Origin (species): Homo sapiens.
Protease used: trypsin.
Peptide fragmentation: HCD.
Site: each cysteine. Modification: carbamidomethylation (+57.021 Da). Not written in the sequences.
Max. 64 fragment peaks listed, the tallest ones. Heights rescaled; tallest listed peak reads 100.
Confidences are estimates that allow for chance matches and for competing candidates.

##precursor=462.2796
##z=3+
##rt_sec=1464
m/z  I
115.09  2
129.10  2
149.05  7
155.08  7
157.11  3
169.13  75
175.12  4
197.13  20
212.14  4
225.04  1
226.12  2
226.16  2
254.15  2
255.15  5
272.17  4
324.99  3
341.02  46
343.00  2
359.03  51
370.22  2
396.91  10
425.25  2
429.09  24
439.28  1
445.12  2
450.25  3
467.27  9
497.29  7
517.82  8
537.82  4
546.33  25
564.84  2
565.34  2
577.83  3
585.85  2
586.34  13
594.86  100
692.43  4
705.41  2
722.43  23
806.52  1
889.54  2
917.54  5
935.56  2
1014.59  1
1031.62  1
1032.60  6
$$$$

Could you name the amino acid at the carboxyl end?
Arginine [R].

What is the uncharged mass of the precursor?
Result 1383.817 Da; calc: (m/z − 1.00728) × 3.

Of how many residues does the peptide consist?
It contains 13 residues.

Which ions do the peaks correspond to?
175.12 y1 +R, 272.17 y2 +P, 497.29 y4 +PQ, 722.43 y6 +PK, 935.56 y8 +GR, 517.82 y9 2+ +V, 546.33 y10 2+ +G, 594.86 y11 2+ +P, 396.91 y11 3+, 197.13 b2 +PV, 157.11 y1-H2O, 255.15 y2-NH3, 705.41 y6-NH3, 537.82 y10-NH3 2+, 586.34 y11-NH3 2+, 169.13 a2, 155.08 internal PG, 226.12 internal PQ, 226.16 internal PK, 254.15 internal VPG, 370.22 internal GVGR, 439.28 internal GRPK, 467.27 internal PGVGR

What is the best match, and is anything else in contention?
PVPGVGRPKPQPR
Chance of being right: 99%